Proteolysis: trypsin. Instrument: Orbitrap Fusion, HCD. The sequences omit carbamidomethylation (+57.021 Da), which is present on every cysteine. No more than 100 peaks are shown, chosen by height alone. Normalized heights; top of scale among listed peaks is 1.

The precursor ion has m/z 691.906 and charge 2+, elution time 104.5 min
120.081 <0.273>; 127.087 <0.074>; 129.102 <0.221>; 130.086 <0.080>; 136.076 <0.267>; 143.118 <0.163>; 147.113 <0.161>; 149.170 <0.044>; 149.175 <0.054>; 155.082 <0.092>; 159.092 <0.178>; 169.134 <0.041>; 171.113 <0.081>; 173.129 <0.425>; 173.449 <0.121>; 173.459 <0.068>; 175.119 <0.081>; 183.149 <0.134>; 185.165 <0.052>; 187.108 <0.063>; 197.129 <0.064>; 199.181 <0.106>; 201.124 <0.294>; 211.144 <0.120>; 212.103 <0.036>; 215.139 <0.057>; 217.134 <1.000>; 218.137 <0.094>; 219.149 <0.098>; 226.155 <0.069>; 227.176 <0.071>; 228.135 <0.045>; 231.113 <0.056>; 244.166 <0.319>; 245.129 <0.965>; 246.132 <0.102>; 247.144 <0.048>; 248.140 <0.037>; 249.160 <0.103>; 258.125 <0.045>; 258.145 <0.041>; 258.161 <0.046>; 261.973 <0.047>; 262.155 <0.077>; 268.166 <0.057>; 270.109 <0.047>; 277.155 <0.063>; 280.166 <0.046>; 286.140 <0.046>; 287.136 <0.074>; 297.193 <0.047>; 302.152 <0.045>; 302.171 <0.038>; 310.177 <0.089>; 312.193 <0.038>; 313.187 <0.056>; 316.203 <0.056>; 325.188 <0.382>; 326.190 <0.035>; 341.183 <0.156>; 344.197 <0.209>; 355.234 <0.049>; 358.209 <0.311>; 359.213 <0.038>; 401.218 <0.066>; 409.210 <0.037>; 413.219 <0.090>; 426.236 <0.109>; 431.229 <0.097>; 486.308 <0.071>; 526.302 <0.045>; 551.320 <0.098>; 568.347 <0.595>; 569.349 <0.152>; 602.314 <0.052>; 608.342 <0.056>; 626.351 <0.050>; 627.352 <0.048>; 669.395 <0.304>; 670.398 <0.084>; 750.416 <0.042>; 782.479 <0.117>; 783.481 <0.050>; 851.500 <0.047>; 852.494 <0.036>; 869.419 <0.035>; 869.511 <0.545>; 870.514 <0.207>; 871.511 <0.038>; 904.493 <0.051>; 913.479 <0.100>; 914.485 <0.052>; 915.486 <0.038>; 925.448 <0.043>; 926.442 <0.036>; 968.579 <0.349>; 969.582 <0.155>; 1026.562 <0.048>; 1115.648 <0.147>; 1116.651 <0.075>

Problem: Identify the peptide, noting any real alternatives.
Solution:
1. GLPFVSLTPINPK - 99%

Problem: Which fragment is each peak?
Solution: y(5) at 568.347; y(8) at 869.511; internal PIN at 325.188; y(9) at 968.579; y(2) at 244.166; y(3) at 358.209; y(6) at 669.395; imm F at 120.081; y(1)-18 at 129.102; internal PFV at 344.197; y(8) isotope at 870.514; a(2) at 143.118; y(1) at 147.113; y(3)-17 at 341.183; y(9) isotope at 969.582; y(5) isotope at 569.349; y(10) at 1115.648; y(7) at 782.479; internal TPIN at 426.236; y(5)-17 at 551.320; internal PFVS at 431.229; y(6) isotope at 670.398; b(2) at 171.113; y(1)-17 at 130.086; y(10) isotope at 1116.651; y(2)-18 at 226.155; b(3) at 268.166; y(7) isotope at 783.481; y(8)-18 at 851.500; y(3) isotope at 359.213; internal LTP at 312.193; y(8) 2nd isotope at 871.511; internal SLT at 302.171; internal PIN isotope at 326.190